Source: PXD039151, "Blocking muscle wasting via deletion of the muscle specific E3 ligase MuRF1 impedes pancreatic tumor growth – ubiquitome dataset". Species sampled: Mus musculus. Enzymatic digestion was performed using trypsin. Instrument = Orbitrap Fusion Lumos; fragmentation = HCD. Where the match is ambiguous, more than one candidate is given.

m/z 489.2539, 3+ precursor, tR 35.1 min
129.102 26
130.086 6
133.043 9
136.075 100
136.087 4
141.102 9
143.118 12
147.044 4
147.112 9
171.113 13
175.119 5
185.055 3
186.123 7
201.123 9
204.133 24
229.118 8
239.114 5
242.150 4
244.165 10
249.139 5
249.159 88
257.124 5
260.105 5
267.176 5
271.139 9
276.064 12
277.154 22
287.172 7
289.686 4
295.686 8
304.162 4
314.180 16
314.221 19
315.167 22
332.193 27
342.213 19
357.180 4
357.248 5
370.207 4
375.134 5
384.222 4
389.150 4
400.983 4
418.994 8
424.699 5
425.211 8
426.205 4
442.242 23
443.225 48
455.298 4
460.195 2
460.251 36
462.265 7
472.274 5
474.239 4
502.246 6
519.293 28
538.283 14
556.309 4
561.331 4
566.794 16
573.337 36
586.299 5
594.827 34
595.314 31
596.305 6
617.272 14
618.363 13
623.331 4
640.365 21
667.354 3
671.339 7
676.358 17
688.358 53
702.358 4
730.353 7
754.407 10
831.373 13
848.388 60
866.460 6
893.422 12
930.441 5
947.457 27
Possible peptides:
1) YLK[+114.0429]VC[+57.0215]DLQQGK, probability 0.99
Modified residues: a diglycine remnant of ubiquitin on K3 and carbamidomethylation on C5; Formula: C63H104N18O20S; Theoretical neutral mass: 1464.7395 Da; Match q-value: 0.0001; Order not fixed by the main ion series: Y1-L2
Explained peaks: y1 147.112, y2 204.133, y3 332.193, y4 460.251, y5 573.337, y5++ 287.172, y6 688.358, y7 848.388, y7++ 424.699, y8 947.457, y8++ 474.239, y9++ 595.314, b2 277.154, b3 519.293, b4 618.363, b6 893.422, y1-H2O 129.102, y1-NH3 130.086, y2-H2O 186.123, y3-H2O 314.180, y3-NH3 315.167, y4-H2O 442.242, y4-NH3 443.225, y5-NH3 556.309, y6-NH3 671.339, y7-NH3 831.373, y8-NH3 930.441, y9-H2O++ 586.299, a2 249.159, DL-CO internal 201.123, DL internal 229.118, LQ internal 242.150, QQ internal 257.124, VC[+57.0215] internal 260.105, C[+57.0215]D internal 276.064, K[+114.0429]V internal 342.213, LQQ internal 370.207, VC[+57.0215]D internal 375.134, C[+57.0215]DL internal 389.150, LK[+114.0429]V internal 455.298, K[+114.0429]VC[+57.0215] internal 502.246, K[+114.0429]VC[+57.0215]D internal 617.272, imm C(cam) 133.043, imm Y 136.075